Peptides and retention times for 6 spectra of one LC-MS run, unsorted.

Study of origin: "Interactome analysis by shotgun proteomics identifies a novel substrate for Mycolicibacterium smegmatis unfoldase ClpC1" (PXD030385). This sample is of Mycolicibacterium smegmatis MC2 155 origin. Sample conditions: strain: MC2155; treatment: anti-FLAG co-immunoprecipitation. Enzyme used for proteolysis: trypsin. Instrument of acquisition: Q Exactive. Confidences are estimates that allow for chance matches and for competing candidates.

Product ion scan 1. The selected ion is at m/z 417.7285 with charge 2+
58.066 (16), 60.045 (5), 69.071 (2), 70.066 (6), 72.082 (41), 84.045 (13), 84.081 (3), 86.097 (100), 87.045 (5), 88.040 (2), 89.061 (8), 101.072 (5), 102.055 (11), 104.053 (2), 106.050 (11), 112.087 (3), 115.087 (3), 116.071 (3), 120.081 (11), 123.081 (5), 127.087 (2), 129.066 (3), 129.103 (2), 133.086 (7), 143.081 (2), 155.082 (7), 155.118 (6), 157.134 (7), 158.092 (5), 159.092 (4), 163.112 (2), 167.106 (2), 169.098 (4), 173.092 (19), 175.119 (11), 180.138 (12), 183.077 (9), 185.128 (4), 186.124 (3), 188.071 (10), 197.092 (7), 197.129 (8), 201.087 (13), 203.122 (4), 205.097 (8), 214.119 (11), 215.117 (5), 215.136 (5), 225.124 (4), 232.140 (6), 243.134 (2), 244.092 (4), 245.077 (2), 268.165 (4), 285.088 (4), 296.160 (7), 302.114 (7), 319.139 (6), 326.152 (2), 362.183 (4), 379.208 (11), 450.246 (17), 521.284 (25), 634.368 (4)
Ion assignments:
84.045 → imm. E-H2O
86.097 → imm. L/I
102.055 → a1
112.087 → imm. R-NH3
115.087 → internal-AA-CO
120.081 → imm. F
143.081 → internal-AA
157.134 → internal-AI-CO
158.092 → y1-NH3
173.092 → a2
175.119 → y1
183.077 → b2-H2O
185.128 → internal-AI
201.087 → b2
205.097 → internal-FG
215.117 → y2-NH3
232.140 → y2
296.160 → b3-H2O
362.183 → y3-NH3
379.208 → y3
450.246 → y4
521.284 → y5
634.368 → y6
Rank 1: EAIAAFGR
Probability: 99%
Retention time: 44.6 min

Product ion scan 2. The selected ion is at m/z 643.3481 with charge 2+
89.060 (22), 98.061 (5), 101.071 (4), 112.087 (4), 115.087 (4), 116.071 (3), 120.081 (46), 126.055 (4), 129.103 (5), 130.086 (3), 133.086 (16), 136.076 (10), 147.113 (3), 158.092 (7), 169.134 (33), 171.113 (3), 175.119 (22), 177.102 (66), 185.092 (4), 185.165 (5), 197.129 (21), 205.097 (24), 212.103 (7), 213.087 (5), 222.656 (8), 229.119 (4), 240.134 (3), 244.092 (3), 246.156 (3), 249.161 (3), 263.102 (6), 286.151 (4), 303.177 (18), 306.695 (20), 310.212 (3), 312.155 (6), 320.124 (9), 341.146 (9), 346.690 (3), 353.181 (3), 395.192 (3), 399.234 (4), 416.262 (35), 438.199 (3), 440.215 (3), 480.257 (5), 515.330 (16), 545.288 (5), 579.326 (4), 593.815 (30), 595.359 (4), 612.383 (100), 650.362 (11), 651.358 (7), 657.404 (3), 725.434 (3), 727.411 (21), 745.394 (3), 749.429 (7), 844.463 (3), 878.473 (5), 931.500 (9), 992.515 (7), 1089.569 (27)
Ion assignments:
112.087 → imm. R-NH3
120.081 → imm. F
158.092 → y1-NH3
169.134 → a2
175.119 → y1
197.129 → b2
341.146 → internal-PNE
438.199 → internal-PPNE
440.215 → internal-PNEV
480.257 → y4
545.288 → y10 2+
579.326 → y5
593.815 → y11 2+
650.362 → y6
749.429 → y7
878.473 → y8
992.515 → y9
1089.569 → y10
Rank 1: VPPNEVAVFTGR
Probability: 99%
Retention time: 72.3 min

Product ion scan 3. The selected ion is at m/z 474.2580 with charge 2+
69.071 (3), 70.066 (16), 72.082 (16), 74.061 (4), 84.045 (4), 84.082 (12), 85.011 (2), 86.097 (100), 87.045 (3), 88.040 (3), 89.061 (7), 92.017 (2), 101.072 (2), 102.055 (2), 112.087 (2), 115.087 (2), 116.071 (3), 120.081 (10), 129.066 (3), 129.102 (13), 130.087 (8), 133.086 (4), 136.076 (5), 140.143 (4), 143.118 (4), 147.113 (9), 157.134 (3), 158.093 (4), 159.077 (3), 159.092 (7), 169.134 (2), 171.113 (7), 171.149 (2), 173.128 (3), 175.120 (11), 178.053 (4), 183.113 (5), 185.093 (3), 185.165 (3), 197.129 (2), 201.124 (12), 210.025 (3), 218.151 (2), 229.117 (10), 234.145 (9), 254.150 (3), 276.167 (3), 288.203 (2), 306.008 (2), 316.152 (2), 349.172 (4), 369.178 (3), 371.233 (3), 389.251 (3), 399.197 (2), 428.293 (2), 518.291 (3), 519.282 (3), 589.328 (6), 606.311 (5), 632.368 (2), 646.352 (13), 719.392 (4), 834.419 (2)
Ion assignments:
72.082 → imm. V
84.082 → imm. K-NH3
86.097 → imm. L/I
88.040 → imm. D
129.102 → y1-H2O
130.087 → y1-NH3
143.118 → internal-AV-CO
147.113 → y1
159.077 → internal-SA
171.113 → internal-AV
201.124 → a2
229.117 → b2
234.145 → y2
316.152 → internal-DLS
349.172 → y3
519.282 → y5
606.311 → y6
719.392 → y7
834.419 → y8
Rank 1: IDLSAVDSK
Probability: 99%
Retention time: 46.3 min

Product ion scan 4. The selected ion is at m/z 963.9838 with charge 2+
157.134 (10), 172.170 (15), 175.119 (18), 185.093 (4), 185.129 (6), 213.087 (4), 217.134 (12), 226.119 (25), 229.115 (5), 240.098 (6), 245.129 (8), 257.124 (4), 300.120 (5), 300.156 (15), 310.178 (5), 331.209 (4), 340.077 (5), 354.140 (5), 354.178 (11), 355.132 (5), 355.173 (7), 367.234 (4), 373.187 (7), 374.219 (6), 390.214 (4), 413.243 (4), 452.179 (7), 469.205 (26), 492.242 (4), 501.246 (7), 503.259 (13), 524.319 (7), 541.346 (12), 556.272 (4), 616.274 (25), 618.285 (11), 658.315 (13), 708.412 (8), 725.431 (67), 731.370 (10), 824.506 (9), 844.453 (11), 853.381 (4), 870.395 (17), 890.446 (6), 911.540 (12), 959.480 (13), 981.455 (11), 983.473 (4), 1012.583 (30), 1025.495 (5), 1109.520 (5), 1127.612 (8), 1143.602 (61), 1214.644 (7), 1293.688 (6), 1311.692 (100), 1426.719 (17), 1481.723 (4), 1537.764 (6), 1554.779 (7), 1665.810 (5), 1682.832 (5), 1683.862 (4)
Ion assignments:
175.119 → y1
185.093 → internal-PS
213.087 → internal-DP
217.134 → a2
226.119 → internal-PQ
245.129 → b2
257.124 → internal-QQ
300.120 → internal-DPS
331.209 → y3
354.178 → internal-PQQ
355.173 → b3-H2O
367.234 → internal-PLGV
373.187 → b3
469.205 → internal-PQQD
501.246 → b4
524.319 → y5-NH3
541.346 → y5
616.274 → b5
708.412 → y7-NH3
725.431 → y7
824.506 → y8
890.446 → y17 2+
911.540 → y9
1012.583 → y10
1127.612 → y11
1214.644 → y12
1293.688 → y13-H2O
1311.692 → y13
1426.719 → y14
1537.764 → y15-NH3
1554.779 → y15
1665.810 → y16-NH3
1682.832 → y16
Rank 1: FPQQDPSDTSVPSPLGVR
Probability: 99%
Retention time: 71.8 min

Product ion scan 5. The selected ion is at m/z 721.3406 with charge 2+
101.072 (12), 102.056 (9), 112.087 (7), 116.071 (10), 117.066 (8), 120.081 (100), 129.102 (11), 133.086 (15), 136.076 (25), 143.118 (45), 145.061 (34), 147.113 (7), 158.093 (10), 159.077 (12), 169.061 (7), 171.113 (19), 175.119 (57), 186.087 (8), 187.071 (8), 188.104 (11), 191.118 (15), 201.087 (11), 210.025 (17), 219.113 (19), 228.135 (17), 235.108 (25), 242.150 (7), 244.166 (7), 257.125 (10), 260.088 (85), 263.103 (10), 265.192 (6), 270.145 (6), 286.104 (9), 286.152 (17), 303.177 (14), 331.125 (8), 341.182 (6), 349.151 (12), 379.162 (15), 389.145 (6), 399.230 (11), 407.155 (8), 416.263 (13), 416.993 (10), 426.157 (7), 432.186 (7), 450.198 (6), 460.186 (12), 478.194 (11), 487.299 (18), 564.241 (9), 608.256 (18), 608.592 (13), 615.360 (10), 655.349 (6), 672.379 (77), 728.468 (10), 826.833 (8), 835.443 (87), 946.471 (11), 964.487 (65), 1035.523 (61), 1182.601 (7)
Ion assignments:
101.072 → imm. Q
102.056 → imm. E
112.087 → imm. R-NH3
117.066 → a2
120.081 → imm. F
136.076 → imm. Y
145.061 → b2
158.093 → y1-NH3
175.119 → y1
186.087 → internal-GQ
191.118 → internal-FA-CO
201.087 → internal-AE
219.113 → internal-FA
235.108 → internal-DF-CO
242.150 → internal-LQ
257.125 → internal-GQA
260.088 → b3
263.103 → internal-DF
286.152 → y2-NH3
303.177 → y2
349.151 → internal-YGQ
379.162 → a4
389.145 → b4-H2O
407.155 → b4
416.263 → y3
450.198 → a5
460.186 → b5-H2O
478.194 → b5
487.299 → y4
615.360 → y5
655.349 → y6-NH3
672.379 → y6
835.443 → y7
946.471 → y8-H2O
964.487 → y8
1035.523 → y9
1182.601 → y10
Rank 1: SGDFAEYGQALQR
Probability: 99%
Retention time: 66.8 min

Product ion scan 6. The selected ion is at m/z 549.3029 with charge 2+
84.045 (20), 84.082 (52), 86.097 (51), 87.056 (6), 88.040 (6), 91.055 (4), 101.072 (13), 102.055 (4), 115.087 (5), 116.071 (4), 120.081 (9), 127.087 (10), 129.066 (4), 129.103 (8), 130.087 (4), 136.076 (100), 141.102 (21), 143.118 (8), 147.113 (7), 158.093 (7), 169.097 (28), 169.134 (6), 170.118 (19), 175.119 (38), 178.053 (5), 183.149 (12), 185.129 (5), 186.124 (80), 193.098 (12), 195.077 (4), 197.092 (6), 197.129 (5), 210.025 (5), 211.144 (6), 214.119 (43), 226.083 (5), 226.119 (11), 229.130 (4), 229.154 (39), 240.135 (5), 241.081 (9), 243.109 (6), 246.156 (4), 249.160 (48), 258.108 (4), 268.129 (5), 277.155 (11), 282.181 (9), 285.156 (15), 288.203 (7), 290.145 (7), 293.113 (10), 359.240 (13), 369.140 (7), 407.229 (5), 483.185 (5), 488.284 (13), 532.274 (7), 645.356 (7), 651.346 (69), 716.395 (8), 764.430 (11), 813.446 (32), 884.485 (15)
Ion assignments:
84.045 → imm. E-H2O
86.097 → imm. L/I
87.056 → a1
88.040 → imm. D
102.055 → imm. E
158.093 → y1-NH3
175.119 → y1
186.124 → a2
197.092 → b2-NH3
214.119 → b2
240.135 → internal-APA
268.129 → b3-NH3
282.181 → internal-PAL
285.156 → b3
290.145 → y2
407.229 → y7 2+
532.274 → y4
645.356 → y5
716.395 → y6
813.446 → y7
884.485 → y8
Rank 1: NVAPALLEDR
Probability: 99%
Retention time: 48.8 min